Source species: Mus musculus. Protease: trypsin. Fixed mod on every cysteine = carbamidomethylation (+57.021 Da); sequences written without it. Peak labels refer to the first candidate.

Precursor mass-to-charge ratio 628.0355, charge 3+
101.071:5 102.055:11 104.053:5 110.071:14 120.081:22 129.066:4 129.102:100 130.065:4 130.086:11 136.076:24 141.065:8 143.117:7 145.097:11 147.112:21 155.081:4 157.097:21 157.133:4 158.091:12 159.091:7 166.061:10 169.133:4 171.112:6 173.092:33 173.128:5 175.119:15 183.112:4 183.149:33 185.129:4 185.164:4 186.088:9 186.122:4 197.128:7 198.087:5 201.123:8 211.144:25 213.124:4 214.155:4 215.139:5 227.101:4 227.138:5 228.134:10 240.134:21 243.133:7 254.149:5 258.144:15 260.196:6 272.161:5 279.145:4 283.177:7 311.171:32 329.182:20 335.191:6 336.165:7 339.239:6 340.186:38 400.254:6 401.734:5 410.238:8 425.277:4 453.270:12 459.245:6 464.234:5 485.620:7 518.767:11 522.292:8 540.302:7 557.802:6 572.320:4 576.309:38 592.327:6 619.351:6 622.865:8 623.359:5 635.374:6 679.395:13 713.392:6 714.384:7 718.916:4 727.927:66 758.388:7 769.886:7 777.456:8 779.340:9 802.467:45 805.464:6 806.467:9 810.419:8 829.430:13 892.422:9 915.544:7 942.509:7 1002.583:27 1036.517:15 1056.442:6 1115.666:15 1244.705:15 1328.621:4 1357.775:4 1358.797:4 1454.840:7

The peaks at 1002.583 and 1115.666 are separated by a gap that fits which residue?
A gap of 113.083 fits leucine or isoleucine (L/I), residue mass 113.084.

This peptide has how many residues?
18 residues long.

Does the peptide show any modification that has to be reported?
No, none to report.

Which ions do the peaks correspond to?
* 102.055 = immonium E
* 129.102 = a_2
* 130.086 = y_1-NH3
* 143.117 = int(AV-CO)
* 145.097 = int(TA-CO)
* 147.112 = y_1
* 155.081 = int(TA-H2O)
* 157.097 = b_2
* 169.133 = int(VP-CO)
* 171.112 = int(AV)
* 173.092 = int(TA)
* 173.128 = int(VT-CO)
* 183.112 = int(VT-H2O)
* 183.149 = int(PL-CO)
* 197.128 = int(VP)
* 201.123 = int(VT)
* 211.144 = int(PL)
* 215.139 = int(LE-CO)
* 240.134 = b_3-H2O
* 243.133 = int(LE)
* 254.149 = int(VTA-H2O)
* 258.144 = b_3
* 272.161 = int(VTA)
* 311.171 = b_4-H2O
* 329.182 = b_4
* 335.191 = y_3
* 339.239 = int(PLK)
* 340.186 = int(PLE)
* 401.734 = y_7²⁺
* 410.238 = b_5-H2O
* 453.270 = int(PLEI)
* 464.234 = y_4
* 540.302 = int(PLEIS)
* 592.327 = y_5
* 622.865 = y_11²⁺
* 679.395 = y_12²⁺
* 718.916 = y_13-H2O²⁺
* 727.927 = y_13²⁺
* 777.456 = y_14²⁺
* 802.467 = y_7
* 915.544 = y_8
* 1002.583 = y_9
* 1115.666 = y_10
* 1244.705 = y_11
* 1357.775 = y_12
* 1454.840 = y_13

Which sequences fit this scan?
1. GVTAVPLEISLPLKETSK: 99%

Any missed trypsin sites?
The enzyme failed to cut after K14, giving a count of 1.

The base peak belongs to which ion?
Peak at m/z 129.102, assigned a_2: the first 2 residues (GV), charge 1+, minus CO.